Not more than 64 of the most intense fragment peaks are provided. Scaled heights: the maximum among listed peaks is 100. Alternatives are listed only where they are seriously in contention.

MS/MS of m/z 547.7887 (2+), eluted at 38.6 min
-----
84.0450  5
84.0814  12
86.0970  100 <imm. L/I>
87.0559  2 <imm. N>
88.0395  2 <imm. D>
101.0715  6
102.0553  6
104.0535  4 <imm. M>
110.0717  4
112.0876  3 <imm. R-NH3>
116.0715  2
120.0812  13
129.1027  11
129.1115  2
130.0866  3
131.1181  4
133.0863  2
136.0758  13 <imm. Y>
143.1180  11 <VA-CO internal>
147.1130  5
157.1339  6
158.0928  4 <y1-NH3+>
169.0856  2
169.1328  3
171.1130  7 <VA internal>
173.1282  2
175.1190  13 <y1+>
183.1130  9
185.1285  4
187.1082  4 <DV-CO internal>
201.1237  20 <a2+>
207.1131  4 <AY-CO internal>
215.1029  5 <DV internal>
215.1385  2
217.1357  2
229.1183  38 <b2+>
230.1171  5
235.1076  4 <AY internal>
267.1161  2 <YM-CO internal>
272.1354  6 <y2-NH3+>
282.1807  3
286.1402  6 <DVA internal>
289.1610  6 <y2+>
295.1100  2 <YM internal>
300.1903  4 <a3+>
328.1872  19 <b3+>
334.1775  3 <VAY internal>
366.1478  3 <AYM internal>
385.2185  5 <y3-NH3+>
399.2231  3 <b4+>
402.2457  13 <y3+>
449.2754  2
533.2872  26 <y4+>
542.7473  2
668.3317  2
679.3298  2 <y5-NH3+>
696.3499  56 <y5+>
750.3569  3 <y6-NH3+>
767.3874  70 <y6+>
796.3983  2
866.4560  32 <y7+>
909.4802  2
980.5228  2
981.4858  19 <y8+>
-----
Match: LDVAYMLNR
Estimated confidence: 0.99
PTMs: none | Monoisotopic mass: 1093.5590 Da | Precursor error: +3.5 ppm | Share of listed intensity explained: 80% | Backbone bonds with an ion: 8 of 8 | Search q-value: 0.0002 | Species: Anaerostipes caccae | Residues the ladder does not order: none

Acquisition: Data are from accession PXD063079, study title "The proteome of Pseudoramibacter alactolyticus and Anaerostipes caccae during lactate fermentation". Organisms in this study: Anaerostipes caccae and Pseudoramibacter alactolyticus. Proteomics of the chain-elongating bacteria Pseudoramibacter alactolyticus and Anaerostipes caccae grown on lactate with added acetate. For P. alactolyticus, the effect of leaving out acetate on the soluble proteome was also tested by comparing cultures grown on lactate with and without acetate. Sample conditions: material: cells; time: mid-exponential phase. Protease used: trypsin. Fragmentation by HCD; spectra measured on Q Exactive.